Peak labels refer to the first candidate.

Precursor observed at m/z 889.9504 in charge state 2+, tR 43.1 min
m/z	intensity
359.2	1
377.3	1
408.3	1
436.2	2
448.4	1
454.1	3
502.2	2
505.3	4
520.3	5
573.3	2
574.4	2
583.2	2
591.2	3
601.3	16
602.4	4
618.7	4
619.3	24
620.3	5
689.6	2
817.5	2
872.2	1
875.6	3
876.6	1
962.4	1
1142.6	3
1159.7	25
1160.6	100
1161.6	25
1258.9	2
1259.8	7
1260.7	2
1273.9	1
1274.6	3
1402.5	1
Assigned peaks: 1160.6 (y12) | 619.3 (b6) | 601.3 (b6-H2O) | 1259.8 (y13) | 620.3 (b6 iso1) | 520.3 (b5) | 618.7 (y6) | 505.3 (y5) | 602.4 (b6-H2O iso1) | 875.6 (y9) | 591.2 (a6) | 1142.6 (y12-H2O) | 1274.6 (b13) | 1260.7 (y13 iso1) | 689.6 (y7) | 377.3 (y3)
Call: GSDFLVPTSGQ(+0.98)ALGATTR (good)
Mods: deamidation on Q11
Molecular formula: C76H123N21O28
Theoretical neutral mass: 1777.8846 Da
Matched intensity: 71%
Backbone bonds with an ion: 7 of 17
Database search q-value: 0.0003
Measured neutral mass: 1777.886 Da
Order not shown by the fragments: G1-L5, P7-S9, G10-Q11, G14-A15, T16-R18

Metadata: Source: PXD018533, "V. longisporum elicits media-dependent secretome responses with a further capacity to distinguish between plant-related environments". The sample analysed here came from Verticillium longisporum. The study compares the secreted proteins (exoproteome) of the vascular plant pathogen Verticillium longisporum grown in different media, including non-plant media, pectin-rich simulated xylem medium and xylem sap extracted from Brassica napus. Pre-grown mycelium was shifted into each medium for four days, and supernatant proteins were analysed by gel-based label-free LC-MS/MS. The sample: strain: Vl43; material: culture supernatant (exoproteome); medium: simulated xylem medium; time: 4 days in test medium after 4 days pre-culture. The proteins underwent trypsin digestion. How were the spectra acquired? On LTQ Orbitrap Velos, using CID. Fragments were measured at unit resolution, so match them within 0.5 m/z.